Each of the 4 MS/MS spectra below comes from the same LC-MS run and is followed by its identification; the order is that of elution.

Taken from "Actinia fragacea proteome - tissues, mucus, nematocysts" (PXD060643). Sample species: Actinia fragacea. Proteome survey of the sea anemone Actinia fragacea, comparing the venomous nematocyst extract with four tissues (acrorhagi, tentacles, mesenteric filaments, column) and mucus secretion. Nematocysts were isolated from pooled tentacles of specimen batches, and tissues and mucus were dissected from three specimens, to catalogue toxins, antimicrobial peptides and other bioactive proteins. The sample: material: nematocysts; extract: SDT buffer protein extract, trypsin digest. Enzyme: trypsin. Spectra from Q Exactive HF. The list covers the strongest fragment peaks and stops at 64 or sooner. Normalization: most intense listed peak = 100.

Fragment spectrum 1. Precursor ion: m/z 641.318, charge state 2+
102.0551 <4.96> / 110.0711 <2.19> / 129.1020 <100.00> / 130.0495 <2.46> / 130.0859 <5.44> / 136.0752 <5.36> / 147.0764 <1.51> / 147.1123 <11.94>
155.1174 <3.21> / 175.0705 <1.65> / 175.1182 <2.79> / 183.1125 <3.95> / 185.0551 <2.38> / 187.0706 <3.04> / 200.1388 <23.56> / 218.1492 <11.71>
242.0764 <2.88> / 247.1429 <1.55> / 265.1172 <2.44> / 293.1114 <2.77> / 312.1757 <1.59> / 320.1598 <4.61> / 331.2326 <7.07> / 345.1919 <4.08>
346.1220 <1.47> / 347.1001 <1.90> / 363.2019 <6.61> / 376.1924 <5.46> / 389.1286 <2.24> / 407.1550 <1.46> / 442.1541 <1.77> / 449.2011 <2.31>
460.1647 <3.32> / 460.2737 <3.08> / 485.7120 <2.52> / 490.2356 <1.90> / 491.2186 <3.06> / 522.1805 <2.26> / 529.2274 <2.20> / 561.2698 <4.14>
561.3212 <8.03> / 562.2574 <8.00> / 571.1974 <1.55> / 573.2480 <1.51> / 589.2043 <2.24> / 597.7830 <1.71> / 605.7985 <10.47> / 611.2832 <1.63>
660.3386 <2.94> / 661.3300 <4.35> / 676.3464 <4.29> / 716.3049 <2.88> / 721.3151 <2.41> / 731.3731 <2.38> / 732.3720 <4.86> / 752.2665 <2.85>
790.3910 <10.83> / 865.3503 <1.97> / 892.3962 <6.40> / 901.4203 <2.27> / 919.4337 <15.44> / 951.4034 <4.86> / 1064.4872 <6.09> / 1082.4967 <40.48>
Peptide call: AKYENDTEIAK, near certain, 99%
PTMs: none
Theoretical neutral mass: 1280.6248 Da
Observed mass: 1280.621 Da
Annotated peaks:
102.0551 <4.96> imm E / 110.0711 <2.19> ? / 129.1020 <100.00> y1-18 / 130.0495 <2.46> ? / 130.0859 <5.44> y1-17 / 136.0752 <5.36> imm Y / 147.0764 <1.51> ? / 147.1123 <11.94> y1
155.1174 <3.21> ? / 175.0705 <1.65> ? / 175.1182 <2.79> ? / 183.1125 <3.95> b2-17 / 185.0551 <2.38> ? / 187.0706 <3.04> ? / 200.1388 <23.56> b2 / 218.1492 <11.71> y2
242.0764 <2.88> ? / 247.1429 <1.55> ? / 265.1172 <2.44> int YE-28 / 293.1114 <2.77> int YE / 312.1757 <1.59> ? / 320.1598 <4.61> ? / 331.2326 <7.07> y3 / 345.1919 <4.08> b3-18
346.1220 <1.47> int DTE / 347.1001 <1.90> ? / 363.2019 <6.61> b3 / 376.1924 <5.46> ? / 389.1286 <2.24> ? / 407.1550 <1.46> int YEN / 442.1541 <1.77> ? / 449.2011 <2.31> ?
460.1647 <3.32> int ENDT / 460.2737 <3.08> y4 / 485.7120 <2.52> ? / 490.2356 <1.90> ? / 491.2186 <3.06> ? / 522.1805 <2.26> int YEND / 529.2274 <2.20> ? / 561.2698 <4.14> ?
561.3212 <8.03> y5 / 562.2574 <8.00> ? / 571.1974 <1.55> ? / 573.2480 <1.51> ? / 589.2043 <2.24> ? / 597.7830 <1.71> ? / 605.7985 <10.47> y10^2 / 611.2832 <1.63> ?
660.3386 <2.94> ? / 661.3300 <4.35> ? / 676.3464 <4.29> y6 / 716.3049 <2.88> ? / 721.3151 <2.41> b6 / 731.3731 <2.38> ? / 732.3720 <4.86> ? / 752.2665 <2.85> ?
790.3910 <10.83> y7 / 865.3503 <1.97> ? / 892.3962 <6.40> ? / 901.4203 <2.27> y8-18 / 919.4337 <15.44> y8 / 951.4034 <4.86> b8 / 1064.4872 <6.09> b9 / 1082.4967 <40.48> y9

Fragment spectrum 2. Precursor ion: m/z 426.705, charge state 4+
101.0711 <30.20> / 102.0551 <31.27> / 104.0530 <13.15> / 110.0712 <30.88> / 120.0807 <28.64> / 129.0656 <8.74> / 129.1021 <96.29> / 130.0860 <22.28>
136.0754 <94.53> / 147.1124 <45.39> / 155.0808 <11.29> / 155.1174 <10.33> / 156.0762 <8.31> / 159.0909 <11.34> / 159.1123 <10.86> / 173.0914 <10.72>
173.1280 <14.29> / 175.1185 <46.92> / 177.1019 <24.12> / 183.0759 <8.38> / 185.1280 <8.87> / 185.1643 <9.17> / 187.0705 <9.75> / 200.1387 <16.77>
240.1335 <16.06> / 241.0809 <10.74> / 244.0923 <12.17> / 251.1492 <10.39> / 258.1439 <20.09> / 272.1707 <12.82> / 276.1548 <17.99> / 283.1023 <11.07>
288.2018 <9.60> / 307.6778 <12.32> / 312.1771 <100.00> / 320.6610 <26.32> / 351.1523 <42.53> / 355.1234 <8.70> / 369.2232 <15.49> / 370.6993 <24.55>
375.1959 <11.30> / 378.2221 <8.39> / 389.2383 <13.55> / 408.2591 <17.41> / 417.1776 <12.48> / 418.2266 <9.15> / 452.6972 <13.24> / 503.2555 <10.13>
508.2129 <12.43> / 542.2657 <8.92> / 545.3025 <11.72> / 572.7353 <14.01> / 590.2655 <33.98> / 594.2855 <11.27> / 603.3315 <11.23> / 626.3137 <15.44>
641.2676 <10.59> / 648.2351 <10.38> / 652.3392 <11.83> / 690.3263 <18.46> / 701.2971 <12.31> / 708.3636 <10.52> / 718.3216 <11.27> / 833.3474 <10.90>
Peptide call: LKEATQEADQYDHR, very likely, 90%
PTMs: none
Theoretical neutral mass: 1702.7911 Da
Observed mass: 1702.791 Da
Annotated peaks:
101.0711 <30.20> imm Q / 102.0551 <31.27> imm E / 104.0530 <13.15> ? / 110.0712 <30.88> imm H / 120.0807 <28.64> ? / 129.0656 <8.74> ? / 129.1021 <96.29> ? / 130.0860 <22.28> ?
136.0754 <94.53> imm Y / 147.1124 <45.39> ? / 155.0808 <11.29> ? / 155.1174 <10.33> ? / 156.0762 <8.31> ? / 159.0909 <11.34> ? / 159.1123 <10.86> ? / 173.0914 <10.72> ?
173.1280 <14.29> ? / 175.1185 <46.92> y1 / 177.1019 <24.12> ? / 183.0759 <8.38> ? / 185.1280 <8.87> ? / 185.1643 <9.17> ? / 187.0705 <9.75> ? / 200.1387 <16.77> ?
240.1335 <16.06> ? / 241.0809 <10.74> ? / 244.0923 <12.17> ? / 251.1492 <10.39> ? / 258.1439 <20.09> ? / 272.1707 <12.82> ? / 276.1548 <17.99> ? / 283.1023 <11.07> ?
288.2018 <9.60> ? / 307.6778 <12.32> ? / 312.1771 <100.00> y2 / 320.6610 <26.32> ? / 351.1523 <42.53> y5-17^2 / 355.1234 <8.70> ? / 369.2232 <15.49> ? / 370.6993 <24.55> ?
375.1959 <11.30> ? / 378.2221 <8.39> ? / 389.2383 <13.55> ? / 408.2591 <17.41> ? / 417.1776 <12.48> y6^2 / 418.2266 <9.15> ? / 452.6972 <13.24> y7^2 / 503.2555 <10.13> ?
508.2129 <12.43> y8-18^2 / 542.2657 <8.92> ? / 545.3025 <11.72> ? / 572.7353 <14.01> y9-17^2 / 590.2655 <33.98> y4 / 594.2855 <11.27> ? / 603.3315 <11.23> ? / 626.3137 <15.44> ?
641.2676 <10.59> ? / 648.2351 <10.38> ? / 652.3392 <11.83> ? / 690.3263 <18.46> ? / 701.2971 <12.31> y5-17 / 708.3636 <10.52> ? / 718.3216 <11.27> y5 / 833.3474 <10.90> y6

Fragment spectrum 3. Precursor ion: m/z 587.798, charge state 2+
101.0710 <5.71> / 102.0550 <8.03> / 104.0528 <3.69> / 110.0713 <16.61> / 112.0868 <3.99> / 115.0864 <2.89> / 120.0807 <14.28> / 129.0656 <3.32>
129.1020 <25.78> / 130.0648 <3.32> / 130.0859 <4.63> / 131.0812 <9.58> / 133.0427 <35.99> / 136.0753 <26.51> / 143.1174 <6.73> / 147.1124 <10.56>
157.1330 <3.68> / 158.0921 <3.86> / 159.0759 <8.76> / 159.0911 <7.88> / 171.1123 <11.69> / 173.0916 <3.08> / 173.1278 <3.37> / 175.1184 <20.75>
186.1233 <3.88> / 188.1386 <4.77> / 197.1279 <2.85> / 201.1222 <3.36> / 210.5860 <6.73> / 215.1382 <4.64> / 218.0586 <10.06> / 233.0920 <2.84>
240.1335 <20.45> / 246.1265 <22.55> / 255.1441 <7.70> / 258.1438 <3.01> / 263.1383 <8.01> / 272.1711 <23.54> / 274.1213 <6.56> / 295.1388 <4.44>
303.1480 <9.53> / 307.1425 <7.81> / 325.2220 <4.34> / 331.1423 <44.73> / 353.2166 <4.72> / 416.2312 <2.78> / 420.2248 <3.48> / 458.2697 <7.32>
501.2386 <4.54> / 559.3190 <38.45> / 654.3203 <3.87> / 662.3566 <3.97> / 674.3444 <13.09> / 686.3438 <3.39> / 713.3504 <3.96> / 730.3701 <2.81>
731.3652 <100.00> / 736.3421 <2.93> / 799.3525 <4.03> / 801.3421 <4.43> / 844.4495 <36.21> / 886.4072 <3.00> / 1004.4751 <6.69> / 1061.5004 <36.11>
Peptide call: IGC[Carbamidomethyl]IGDTSVPR, near certain, 99%
PTMs: carbamidomethylation on C3
Theoretical neutral mass: 1173.5812 Da
Observed mass: 1173.581 Da
Annotated peaks:
101.0710 <5.71> ? / 102.0550 <8.03> ? / 104.0528 <3.69> ? / 110.0713 <16.61> ? / 112.0868 <3.99> imm R-17 / 115.0864 <2.89> ? / 120.0807 <14.28> ? / 129.0656 <3.32> ?
129.1020 <25.78> ? / 130.0648 <3.32> ? / 130.0859 <4.63> ? / 131.0812 <9.58> ? / 133.0427 <35.99> imm C(cam) / 136.0753 <26.51> ? / 143.1174 <6.73> a2 / 147.1124 <10.56> ?
157.1330 <3.68> ? / 158.0921 <3.86> y1-17 / 159.0759 <8.76> ? / 159.0911 <7.88> ? / 171.1123 <11.69> b2 / 173.0916 <3.08> ? / 173.1278 <3.37> ? / 175.1184 <20.75> y1
186.1233 <3.88> ? / 188.1386 <4.77> ? / 197.1279 <2.85> int VP / 201.1222 <3.36> ? / 210.5860 <6.73> ? / 215.1382 <4.64> ? / 218.0586 <10.06> int GC[Carbamidomethyl] / 233.0920 <2.84> ?
240.1335 <20.45> ? / 246.1265 <22.55> int C[Carbamidomethyl]I-28 / 255.1441 <7.70> y2-17 / 258.1438 <3.01> ? / 263.1383 <8.01> ? / 272.1711 <23.54> y2 / 274.1213 <6.56> int C[Carbamidomethyl]I / 295.1388 <4.44> ?
303.1480 <9.53> a3 / 307.1425 <7.81> ? / 325.2220 <4.34> ? / 331.1423 <44.73> b3 / 353.2166 <4.72> ? / 416.2312 <2.78> ? / 420.2248 <3.48> ? / 458.2697 <7.32> y4
501.2386 <4.54> ? / 559.3190 <38.45> y5 / 654.3203 <3.87> ? / 662.3566 <3.97> ? / 674.3444 <13.09> y6 / 686.3438 <3.39> ? / 713.3504 <3.96> y7-18 / 730.3701 <2.81> ?
731.3652 <100.00> y7 / 736.3421 <2.93> ? / 799.3525 <4.03> ? / 801.3421 <4.43> ? / 844.4495 <36.21> y8 / 886.4072 <3.00> ? / 1004.4751 <6.69> y9 / 1061.5004 <36.11> y10

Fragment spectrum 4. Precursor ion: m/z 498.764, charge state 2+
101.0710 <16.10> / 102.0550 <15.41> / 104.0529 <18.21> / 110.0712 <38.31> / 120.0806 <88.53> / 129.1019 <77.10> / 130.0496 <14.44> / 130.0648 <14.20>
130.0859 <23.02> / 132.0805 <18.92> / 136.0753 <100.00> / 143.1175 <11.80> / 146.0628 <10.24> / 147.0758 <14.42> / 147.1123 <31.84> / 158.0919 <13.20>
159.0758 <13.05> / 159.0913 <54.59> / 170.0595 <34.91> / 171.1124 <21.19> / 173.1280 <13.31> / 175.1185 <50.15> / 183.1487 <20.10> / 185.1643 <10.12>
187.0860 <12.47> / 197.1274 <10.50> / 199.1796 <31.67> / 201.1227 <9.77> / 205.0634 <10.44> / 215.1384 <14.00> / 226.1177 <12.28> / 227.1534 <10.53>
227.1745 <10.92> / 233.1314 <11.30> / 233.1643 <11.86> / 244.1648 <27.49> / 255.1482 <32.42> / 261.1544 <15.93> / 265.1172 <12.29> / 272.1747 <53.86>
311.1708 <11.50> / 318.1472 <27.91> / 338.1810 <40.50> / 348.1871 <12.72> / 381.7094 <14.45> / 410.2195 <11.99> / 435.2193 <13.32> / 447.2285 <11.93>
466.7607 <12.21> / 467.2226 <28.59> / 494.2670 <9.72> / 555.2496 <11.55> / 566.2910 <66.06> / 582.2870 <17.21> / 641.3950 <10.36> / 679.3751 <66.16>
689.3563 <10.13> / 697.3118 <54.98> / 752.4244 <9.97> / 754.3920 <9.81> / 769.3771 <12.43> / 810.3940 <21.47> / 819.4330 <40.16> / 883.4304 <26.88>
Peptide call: LGM[Oxidation]IVEYR, near certain, 99%
PTMs: oxidation on M3
Theoretical neutral mass: 995.5110 Da
Observed mass: 995.513 Da
Annotated peaks:
101.0710 <16.10> ? / 102.0550 <15.41> imm E / 104.0529 <18.21> imm M / 110.0712 <38.31> ? / 120.0806 <88.53> ? / 129.1019 <77.10> ? / 130.0496 <14.44> ? / 130.0648 <14.20> ?
130.0859 <23.02> ? / 132.0805 <18.92> ? / 136.0753 <100.00> imm Y / 143.1175 <11.80> a2 / 146.0628 <10.24> ? / 147.0758 <14.42> ? / 147.1123 <31.84> ? / 158.0919 <13.20> y1-17
159.0758 <13.05> ? / 159.0913 <54.59> ? / 170.0595 <34.91> ? / 171.1124 <21.19> b2 / 173.1280 <13.31> ? / 175.1185 <50.15> y1 / 183.1487 <20.10> ? / 185.1643 <10.12> ?
187.0860 <12.47> ? / 197.1274 <10.50> ? / 199.1796 <31.67> ? / 201.1227 <9.77> ? / 205.0634 <10.44> ? / 215.1384 <14.00> ? / 226.1177 <12.28> ? / 227.1534 <10.53> ?
227.1745 <10.92> ? / 233.1314 <11.30> ? / 233.1643 <11.86> ? / 244.1648 <27.49> ? / 255.1482 <32.42> ? / 261.1544 <15.93> ? / 265.1172 <12.29> ? / 272.1747 <53.86> ?
311.1708 <11.50> ? / 318.1472 <27.91> b3 / 338.1810 <40.50> y2 / 348.1871 <12.72> ? / 381.7094 <14.45> ? / 410.2195 <11.99> ? / 435.2193 <13.32> ? / 447.2285 <11.93> ?
466.7607 <12.21> parent-64^2 / 467.2226 <28.59> y3 / 494.2670 <9.72> ? / 555.2496 <11.55> ? / 566.2910 <66.06> y4 / 582.2870 <17.21> ? / 641.3950 <10.36> ? / 679.3751 <66.16> y5
689.3563 <10.13> ? / 697.3118 <54.98> ? / 752.4244 <9.97> ? / 754.3920 <9.81> ? / 769.3771 <12.43> ? / 810.3940 <21.47> ? / 819.4330 <40.16> y7-64 / 883.4304 <26.88> y7